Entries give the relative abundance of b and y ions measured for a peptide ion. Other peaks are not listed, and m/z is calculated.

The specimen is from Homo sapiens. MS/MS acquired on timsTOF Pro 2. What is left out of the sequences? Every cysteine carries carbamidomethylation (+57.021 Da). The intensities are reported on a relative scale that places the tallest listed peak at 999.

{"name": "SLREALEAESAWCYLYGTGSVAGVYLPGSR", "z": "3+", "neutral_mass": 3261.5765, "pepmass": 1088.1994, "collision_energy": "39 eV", "peak_mz": [416.225, 919.500, 848.462, 890.422, 1367.645, 1320.691, 1157.580, 1172.549, 1286.113, 1050.988, 1105.600, 1123.015, 529.309, 752.348, 557.304, 319.172, 870.468, 1236.579, 692.373, 1472.713, 791.441, 799.431, 1018.568, 1208.068, 357.224, 971.954, 1086.543, 1424.187, 1079.499, 1483.754, 1503.690], "ab": [999, 729, 589, 579, 529, 490, 470, 470, 470, 460, 420, 410, 390, 290, 250, 240, 240, 240, 230, 230, 220, 210, 210, 150, 110, 110, 110, 110, 100, 100, 100], "assignment": ["y4", "y9", "y8", "b15 2+", "b25 2+", "y14", "b11", "b21 2+", "b24 2+", "b18 2+", "y11", "b20 2+", "y5", "b13 2+", "b5", "y3", "b8", "b23 2+", "y6", "b27 2+", "y7", "b7", "y10", "b22 2+", "b3", "b16 2+", "b10", "b26 2+", "b19 2+", "y15", "b13"]}

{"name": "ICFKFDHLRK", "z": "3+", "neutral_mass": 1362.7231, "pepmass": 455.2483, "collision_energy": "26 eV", "peak_mz": [472.277, 625.827, 545.811, 815.452, 553.357, 668.384, 416.298, 943.547, 408.230], "ab": [999, 559, 547, 476, 380, 309, 297, 131, 119], "assignment": ["y7 2+", "y9 2+", "y8 2+", "y6", "y4", "y5", "y3", "y7", "y6 2+"]}

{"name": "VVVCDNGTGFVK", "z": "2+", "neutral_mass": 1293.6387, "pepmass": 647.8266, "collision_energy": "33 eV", "peak_mz": [997.441, 608.340, 722.383, 837.410, 393.250, 1096.509, 1049.472, 450.271, 1195.578], "ab": [999, 781, 599, 527, 472, 454, 381, 182, 182], "assignment": ["y9", "y6", "y7", "y8", "y3", "y10", "b10", "y4", "y11"]}

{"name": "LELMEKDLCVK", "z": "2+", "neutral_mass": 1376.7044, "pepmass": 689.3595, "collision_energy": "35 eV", "peak_mz": [243.134, 487.258, 519.296, 762.418, 634.323, 1135.585, 356.218, 616.301, 1264.628, 859.423, 891.460, 406.212, 1022.501], "ab": [999, 633, 544, 465, 317, 237, 228, 228, 228, 218, 208, 109, 99], "assignment": ["b2", "b4", "y4", "y6", "y5", "y9", "b3", "b5", "y10", "b7", "y7", "y3", "y8"]}